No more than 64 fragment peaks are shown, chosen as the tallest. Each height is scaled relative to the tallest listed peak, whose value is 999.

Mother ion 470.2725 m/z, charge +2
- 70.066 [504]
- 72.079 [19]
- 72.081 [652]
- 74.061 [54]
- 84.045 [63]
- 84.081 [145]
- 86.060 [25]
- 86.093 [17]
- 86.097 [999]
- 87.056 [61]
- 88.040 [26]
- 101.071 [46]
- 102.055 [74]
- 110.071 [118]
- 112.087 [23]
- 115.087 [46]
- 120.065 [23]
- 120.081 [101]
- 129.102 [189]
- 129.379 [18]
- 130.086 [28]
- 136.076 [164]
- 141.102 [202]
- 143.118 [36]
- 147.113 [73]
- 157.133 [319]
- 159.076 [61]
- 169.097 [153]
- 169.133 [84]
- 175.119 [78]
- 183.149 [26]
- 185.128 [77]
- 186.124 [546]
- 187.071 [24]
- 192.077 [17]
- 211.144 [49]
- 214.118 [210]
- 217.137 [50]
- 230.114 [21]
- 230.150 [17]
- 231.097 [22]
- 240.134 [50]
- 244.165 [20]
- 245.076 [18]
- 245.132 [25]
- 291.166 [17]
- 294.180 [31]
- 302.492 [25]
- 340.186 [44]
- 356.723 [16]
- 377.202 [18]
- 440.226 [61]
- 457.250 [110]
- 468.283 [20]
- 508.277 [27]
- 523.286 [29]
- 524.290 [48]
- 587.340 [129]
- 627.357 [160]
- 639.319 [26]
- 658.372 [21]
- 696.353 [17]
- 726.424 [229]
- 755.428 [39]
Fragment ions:
175.119: y1
457.250: y4
627.357: y6
726.424: y7
214.118: b2
440.226: y4-NH3
87.056: a1
186.124: a2
183.149: int(LP-CO)
211.144: int(LP)
70.066: imm(P)
72.081: imm(V)
84.045: imm(Q-NH3)
86.097: imm(L/I)
101.071: imm(Q)
112.087: imm(R-NH3)
Peptide call: (+57.02)-GVVGLPGQR [30%]
Precursor neutral mass: 938.530 Da

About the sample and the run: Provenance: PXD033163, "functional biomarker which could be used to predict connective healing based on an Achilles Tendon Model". The material is from Homo sapiens. Pulverized tendon solubilized in urea/NaCl/ProteaseMAX with bead disruption, reduced, alkylated, trypsin digested overnight, C18 cleanup; C18 EASY-spray nanoLC on Ultimate 3000 with Q Exactive HF, data-dependent HCD; label-free quantification. Sample details: material: Achilles tendon biopsy; clinical group: acute Achilles tendon rupture; method: C18 nanoLC, Q Exactive HF, data-dependent HCD. The digesting enzyme was trypsin. Fragmented using HCD.